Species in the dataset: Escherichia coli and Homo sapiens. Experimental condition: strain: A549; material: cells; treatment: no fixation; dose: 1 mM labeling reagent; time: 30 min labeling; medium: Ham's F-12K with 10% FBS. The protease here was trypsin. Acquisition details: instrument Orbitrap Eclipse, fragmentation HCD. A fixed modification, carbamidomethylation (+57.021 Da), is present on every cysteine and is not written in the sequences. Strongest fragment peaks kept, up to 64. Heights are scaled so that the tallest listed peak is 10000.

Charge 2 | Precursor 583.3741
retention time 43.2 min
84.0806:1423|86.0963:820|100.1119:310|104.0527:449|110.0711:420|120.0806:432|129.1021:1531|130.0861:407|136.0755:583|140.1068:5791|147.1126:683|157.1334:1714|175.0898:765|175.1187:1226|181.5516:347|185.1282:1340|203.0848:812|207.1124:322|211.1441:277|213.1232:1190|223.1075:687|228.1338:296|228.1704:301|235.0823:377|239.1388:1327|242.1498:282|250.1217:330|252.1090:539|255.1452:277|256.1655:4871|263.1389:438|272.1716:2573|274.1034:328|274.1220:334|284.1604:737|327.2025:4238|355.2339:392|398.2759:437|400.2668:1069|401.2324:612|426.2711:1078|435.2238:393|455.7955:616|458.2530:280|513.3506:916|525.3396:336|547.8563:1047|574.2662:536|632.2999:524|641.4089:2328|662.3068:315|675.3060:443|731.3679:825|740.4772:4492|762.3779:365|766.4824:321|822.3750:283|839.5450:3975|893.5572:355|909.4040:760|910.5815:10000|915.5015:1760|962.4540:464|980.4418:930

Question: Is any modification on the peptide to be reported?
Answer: The answer is yes: propionylation on K2.

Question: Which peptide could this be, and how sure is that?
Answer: AK[+56.0262]AVVQLKPR
Probability: 90%

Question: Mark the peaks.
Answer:
- y(8)+, 910.5815
- b(2)+, 256.1655
- y(6)+, 740.4772
- b(3)+, 327.2025
- y(7)+, 839.5450
- y(2)+, 272.1716
- y(5)+, 641.4089
- K-NH3 immonium, 84.0806
- b(2)-NH3+, 239.1388
- y(1)+, 175.1187
- b(4)+, 426.2711
- y(3)+, 400.2668
- y(9)++, 547.8563
- y(4)+, 513.3506
- L/I immonium, 86.0963
- y(8)++, 455.7955
- a(4)+, 398.2759
- internal K[+56.0262]AV, 355.2339
- y(8)-NH3+, 893.5572
- b(5)+, 525.3396
- b(7)+, 766.4824
- a(2)+, 228.1704
- internal VQ, 228.1338
- internal QL, 242.1498
- y(2)-NH3+, 255.1452